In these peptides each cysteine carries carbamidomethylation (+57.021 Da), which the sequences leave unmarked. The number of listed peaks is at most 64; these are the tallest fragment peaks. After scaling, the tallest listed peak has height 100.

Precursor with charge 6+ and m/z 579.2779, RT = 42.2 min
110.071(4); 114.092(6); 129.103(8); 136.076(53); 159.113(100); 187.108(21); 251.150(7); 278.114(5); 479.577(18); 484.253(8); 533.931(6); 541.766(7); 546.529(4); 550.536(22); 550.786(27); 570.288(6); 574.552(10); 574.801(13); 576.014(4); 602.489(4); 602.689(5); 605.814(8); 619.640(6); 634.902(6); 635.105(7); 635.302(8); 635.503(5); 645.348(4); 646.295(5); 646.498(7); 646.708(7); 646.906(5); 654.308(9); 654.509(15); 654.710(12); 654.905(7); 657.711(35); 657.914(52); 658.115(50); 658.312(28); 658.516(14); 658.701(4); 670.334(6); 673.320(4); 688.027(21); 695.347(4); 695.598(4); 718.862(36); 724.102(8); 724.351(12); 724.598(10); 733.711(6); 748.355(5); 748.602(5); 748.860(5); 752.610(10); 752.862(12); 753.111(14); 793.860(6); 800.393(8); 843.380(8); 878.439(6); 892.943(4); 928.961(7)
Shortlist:
1. SVGGYNDDANKQHDITGVYPEKDTGRHHFGR (very likely)
Modified residues: none
Molecular formula: C148H220N48O50
Error: +2.6 ppm
Intensity explained: 36%
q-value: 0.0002
Measured neutral mass: 3469.624 Da
Fragment assignments:
110.071(4) <H immonium>; 114.092(6) <none>; 129.103(8) <none>; 136.076(53) <Y immonium>; 159.113(100) <a2>; 187.108(21) <b2>; 251.150(7) <none>; 278.114(5) <internal-GGY>; 479.577(18) <y12+++>; 484.253(8) <y8++>; 533.931(6) <y13+++>; 541.766(7) <y9++>; 546.529(4) <none>; 550.536(22) <none>; 550.786(27) <none>; 570.288(6) <none>; 574.552(10) <none>; 574.801(13) <none>; 576.014(4) <none>; 602.489(4) <none>; 602.689(5) <none>; 605.814(8) <y10++>; 619.640(6) <y16+++>; 634.902(6) <none>; 635.105(7) <none>; 635.302(8) <none>; 635.503(5) <none>; 645.348(4) <none>; 646.295(5) <none>; 646.498(7) <none>; 646.708(7) <none>; 646.906(5) <none>; 654.308(9) <none>; 654.509(15) <none>; 654.710(12) <none>; 654.905(7) <none>; 657.711(35) <none>; 657.914(52) <none>; 658.115(50) <none>; 658.312(28) <none>; 658.516(14) <none>; 658.701(4) <none>; 670.334(6) <y11++>; 673.320(4) <none>; 688.027(21) <none>; 695.347(4) <none>; 695.598(4) <none>; 718.862(36) <y12++>; 724.102(8) <none>; 724.351(12) <none>; 724.598(10) <none>; 733.711(6) <none>; 748.355(5) <none>; 748.602(5) <none>; 748.860(5) <none>; 752.610(10) <none>; 752.862(12) <none>; 753.111(14) <none>; 793.860(6) <none>; 800.393(8) <y13++>; 843.380(8) <none>; 878.439(6) <y15++>; 892.943(4) <none>; 928.961(7) <y16++>

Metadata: Experimental condition: material: tempeh; extract: SDS lysate, S-Trap tryptic peptides. The digestion used trypsin. MS2 spectra: HCD, acquired on Orbitrap Exploris 480.